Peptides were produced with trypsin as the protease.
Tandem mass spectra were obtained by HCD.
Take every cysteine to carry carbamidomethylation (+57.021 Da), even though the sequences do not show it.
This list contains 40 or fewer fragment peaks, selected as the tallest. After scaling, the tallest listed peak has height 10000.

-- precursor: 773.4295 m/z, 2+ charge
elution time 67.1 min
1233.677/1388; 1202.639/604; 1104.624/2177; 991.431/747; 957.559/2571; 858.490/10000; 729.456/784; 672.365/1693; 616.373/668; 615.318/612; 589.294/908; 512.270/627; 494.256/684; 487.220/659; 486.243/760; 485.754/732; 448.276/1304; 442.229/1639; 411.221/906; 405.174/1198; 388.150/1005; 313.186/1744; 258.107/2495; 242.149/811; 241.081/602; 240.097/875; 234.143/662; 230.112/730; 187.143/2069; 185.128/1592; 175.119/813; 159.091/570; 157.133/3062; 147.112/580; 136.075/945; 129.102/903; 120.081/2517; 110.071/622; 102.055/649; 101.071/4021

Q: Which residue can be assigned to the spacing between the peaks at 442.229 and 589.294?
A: The separation is 147.065, consistent with phenylalanine (F) at residue mass 147.068.

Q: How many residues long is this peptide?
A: 14 amino acid residues.

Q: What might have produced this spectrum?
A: AIQEFVPALETLSK
Estimated confidence: 0.99

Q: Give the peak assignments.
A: 147.112 is y1, 234.143 is y2, 448.276 is y4, 858.490 is y8, 957.559 is y9, 1104.624 is y10, 1233.677 is y11, 185.128 is b2, 313.186 is b3, 442.229 is b4, 589.294 is b5, 129.102 is y1-H2O, 672.365 is y12-H2O 2+, 157.133 is a2, 230.112 is internal QE-CO, 240.097 is internal QE-H2O, 242.149 is internal IQ, 258.107 is internal QE, 405.174 is internal QEF, 411.221 is internal PALE, 512.270 is internal PALET, 101.071 is Imm-Q, 102.055 is Imm-E, 120.081 is Imm-F

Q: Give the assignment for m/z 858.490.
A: Peak m/z 858.490 -> y8: the last 8 residues (PALETLSK), charge 1+.